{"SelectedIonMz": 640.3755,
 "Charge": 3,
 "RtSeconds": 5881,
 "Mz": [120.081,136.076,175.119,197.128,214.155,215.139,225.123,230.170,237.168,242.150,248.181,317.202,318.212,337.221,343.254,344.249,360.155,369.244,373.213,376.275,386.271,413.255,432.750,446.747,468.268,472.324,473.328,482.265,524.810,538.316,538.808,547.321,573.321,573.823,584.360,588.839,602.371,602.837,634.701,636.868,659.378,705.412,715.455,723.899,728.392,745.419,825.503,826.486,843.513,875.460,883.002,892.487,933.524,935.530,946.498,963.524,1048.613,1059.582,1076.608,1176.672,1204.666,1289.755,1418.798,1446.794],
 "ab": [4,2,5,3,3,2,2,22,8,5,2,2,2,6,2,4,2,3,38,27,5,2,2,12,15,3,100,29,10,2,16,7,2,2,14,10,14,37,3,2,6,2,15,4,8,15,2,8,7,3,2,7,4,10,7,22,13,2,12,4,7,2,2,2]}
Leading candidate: (tmt)-RPFDFAIQLEPK(tmt)
ID confidence: 99%
Close rivals: -
Elemental formula: C85[13C]8H145N19[15N]2O22; Precursor mass error: -1.8 ppm; Backbone bonds with an ion: 9 of 11; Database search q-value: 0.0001; Taxon: Drosophila melanogaster; Order not fixed by the main ion series: P2-D4
Peak annotations: y1 (376.275), y2 (473.328), y2²⁺ (237.168), y3 (602.371), y4 (715.455), y5 (843.513), b1 (386.271), b4 (745.419), b4²⁺ (373.213), b5 (892.487), b5²⁺ (446.747), b6 (963.524), b6²⁺ (482.265), b7 (1076.608), b7²⁺ (538.808), b8 (1204.666), b8²⁺ (602.837), b9²⁺ (659.378), b10 (1446.794), b10²⁺ (723.899), y3-H2O (584.360), y5-H2O (825.503), y5-NH3 (826.486), y5-H2O²⁺ (413.255), y10-H2O (1418.798), b4-NH3 (728.392), b5-NH3 (875.460), b6-NH3 (946.498), b7-NH3 (1059.582), a6 (935.530), a7 (1048.613), a8 (1176.672), precursor-NH3³⁺ (634.701), int(IQ-CO) (214.155), int(IQ) (242.150), int(PFD) (360.155), imm F (120.081), whole tag (230.170)

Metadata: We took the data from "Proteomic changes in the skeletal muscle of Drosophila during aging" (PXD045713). Organism: Drosophila melanogaster. Experimental condition: run type: fraction series; strain: w1118; material: thorax (skeletal muscle), male; mixed conditions: age 1 week and 8 weeks; fraction: 6. The digestion used trypsin. The instrument was Orbitrap Fusion, and the fragmentation method was HCD.